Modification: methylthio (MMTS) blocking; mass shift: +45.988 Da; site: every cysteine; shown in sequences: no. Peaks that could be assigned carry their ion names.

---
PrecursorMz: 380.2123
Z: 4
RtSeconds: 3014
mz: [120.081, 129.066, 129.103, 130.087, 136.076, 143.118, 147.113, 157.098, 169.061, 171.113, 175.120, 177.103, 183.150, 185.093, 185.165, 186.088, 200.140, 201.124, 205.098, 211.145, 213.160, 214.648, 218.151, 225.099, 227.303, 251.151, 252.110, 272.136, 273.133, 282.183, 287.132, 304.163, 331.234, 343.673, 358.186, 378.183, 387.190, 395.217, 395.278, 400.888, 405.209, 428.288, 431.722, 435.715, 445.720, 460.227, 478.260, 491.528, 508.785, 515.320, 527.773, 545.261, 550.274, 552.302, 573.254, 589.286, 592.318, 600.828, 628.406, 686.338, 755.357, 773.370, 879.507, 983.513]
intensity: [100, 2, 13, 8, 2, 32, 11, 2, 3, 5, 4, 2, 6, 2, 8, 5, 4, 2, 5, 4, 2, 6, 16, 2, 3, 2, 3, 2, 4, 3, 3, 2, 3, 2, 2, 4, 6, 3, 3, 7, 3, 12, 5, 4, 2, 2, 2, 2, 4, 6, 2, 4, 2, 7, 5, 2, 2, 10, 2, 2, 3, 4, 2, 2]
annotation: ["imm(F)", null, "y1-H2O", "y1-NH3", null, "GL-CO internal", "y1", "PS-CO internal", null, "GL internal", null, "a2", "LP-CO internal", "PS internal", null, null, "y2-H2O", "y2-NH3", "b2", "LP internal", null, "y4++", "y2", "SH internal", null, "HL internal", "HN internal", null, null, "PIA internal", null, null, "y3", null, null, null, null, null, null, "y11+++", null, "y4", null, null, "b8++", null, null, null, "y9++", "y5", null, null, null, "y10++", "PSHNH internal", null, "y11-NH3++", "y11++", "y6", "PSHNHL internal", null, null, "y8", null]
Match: FGLPSHNHLSPIAK [very strong]
Modified residues: none
Theoretical neutral mass: 1516.8150 Da
Cleavages seen: 11 of 13
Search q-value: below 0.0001
Measured neutral mass: 1516.820 Da
Order taken from the database: F1-G2, N7-H8

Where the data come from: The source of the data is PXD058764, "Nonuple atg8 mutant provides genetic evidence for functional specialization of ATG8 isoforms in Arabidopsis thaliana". Species sampled: Arabidopsis thaliana. Experimental condition: strain: Col-0; material: seedlings, 7-day-old; extract: streptavidin pull-down of biotinylated proteins, on-bead trypsin digest. Digestion: trypsin. Tandem mass spectra were obtained on Orbitrap Exploris 480 by means of HCD fragmentation.